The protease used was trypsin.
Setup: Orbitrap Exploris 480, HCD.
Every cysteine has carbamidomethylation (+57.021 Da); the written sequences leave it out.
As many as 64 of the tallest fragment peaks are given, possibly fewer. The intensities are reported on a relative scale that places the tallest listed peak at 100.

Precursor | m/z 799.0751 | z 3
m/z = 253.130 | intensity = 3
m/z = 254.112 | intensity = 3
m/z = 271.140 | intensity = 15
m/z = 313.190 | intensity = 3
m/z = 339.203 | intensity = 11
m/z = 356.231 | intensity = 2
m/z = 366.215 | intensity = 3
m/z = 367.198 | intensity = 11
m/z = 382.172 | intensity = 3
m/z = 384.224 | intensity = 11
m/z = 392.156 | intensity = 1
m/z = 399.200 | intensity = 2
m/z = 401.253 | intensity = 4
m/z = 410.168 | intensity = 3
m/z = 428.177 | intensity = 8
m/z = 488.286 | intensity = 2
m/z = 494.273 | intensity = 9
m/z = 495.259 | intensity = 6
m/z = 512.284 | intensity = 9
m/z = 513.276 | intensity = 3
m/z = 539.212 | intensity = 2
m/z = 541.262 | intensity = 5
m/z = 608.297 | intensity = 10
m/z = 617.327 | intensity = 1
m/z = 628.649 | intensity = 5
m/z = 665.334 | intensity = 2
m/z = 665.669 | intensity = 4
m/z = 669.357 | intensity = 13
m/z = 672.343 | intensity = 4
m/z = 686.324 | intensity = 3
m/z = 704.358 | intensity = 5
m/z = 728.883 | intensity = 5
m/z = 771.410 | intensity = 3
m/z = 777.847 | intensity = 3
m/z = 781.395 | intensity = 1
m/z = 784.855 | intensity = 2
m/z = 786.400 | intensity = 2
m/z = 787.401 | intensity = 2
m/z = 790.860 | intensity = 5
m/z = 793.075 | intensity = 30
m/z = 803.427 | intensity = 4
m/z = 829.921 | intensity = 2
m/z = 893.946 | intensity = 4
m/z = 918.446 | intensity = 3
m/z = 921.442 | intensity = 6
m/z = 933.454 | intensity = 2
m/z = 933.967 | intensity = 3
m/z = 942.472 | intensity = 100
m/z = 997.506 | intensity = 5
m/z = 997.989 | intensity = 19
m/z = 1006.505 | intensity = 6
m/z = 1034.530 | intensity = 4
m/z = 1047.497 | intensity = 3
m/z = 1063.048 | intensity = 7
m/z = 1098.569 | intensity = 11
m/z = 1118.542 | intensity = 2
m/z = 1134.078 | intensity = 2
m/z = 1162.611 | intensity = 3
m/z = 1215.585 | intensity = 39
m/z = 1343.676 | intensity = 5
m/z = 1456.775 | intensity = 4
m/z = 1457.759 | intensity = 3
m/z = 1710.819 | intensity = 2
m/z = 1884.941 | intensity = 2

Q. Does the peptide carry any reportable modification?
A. None to report.

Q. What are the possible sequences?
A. QAALQPGASDIKPAEDVSEVVDR (high, 99%)

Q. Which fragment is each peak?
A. 942.47 y(18)^2, 1215.59 y(11), 793.08 p-18^3, 997.99 y(19)-17^2, 271.14 b(3), 384.22 b(4), 367.20 b(4)-17, 339.20 int(LQP), 1098.57 y(21)^2, 608.30 y(11)^2, 494.27 b(5)-18, 512.28 b(5), 428.18 int(PGASD), 1063.05 y(20)^2, 1006.51 y(19)^2, 495.26 b(5)-17, 921.44 b(10)-18, 541.26 int(PGASDI), 704.36 y(6), 1343.68 y(12), 997.51 y(19)-18^2, 728.88 y(13)^2, 803.43 y(7), 1456.78 y(13), 1034.53 b(11)-18, 893.95 y(17)^2, 672.34 y(12)^2, 933.97 y(18)-17^2, 366.22 b(4)-18, 918.45 y(8), 253.13 b(3)-18, 313.19 int(ALQ), 1162.61 b(12)-18, 254.11 b(3)-17, 1047.50 y(9), 829.92 y(15)^2, 1134.08 y(22)^2, 1118.54 y(10), 488.29 y(4), 933.45 y(18)-18^2, 356.23 a(4), 786.40 y(14)^2, 617.33 y(5)

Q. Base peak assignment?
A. The annotation at m/z 942.472 is y(18)^2, which stands for the last 18 residues (PGASDIKPAEDVSEVVDR), charge 2+.

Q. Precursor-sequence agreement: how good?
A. That is an error of +0.3 ppm, since the calculated m/z is 799.0748.

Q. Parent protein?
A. Tetratricopeptide repeat protein (MXAN_1423, Q1DCE3), residues 20 to 42.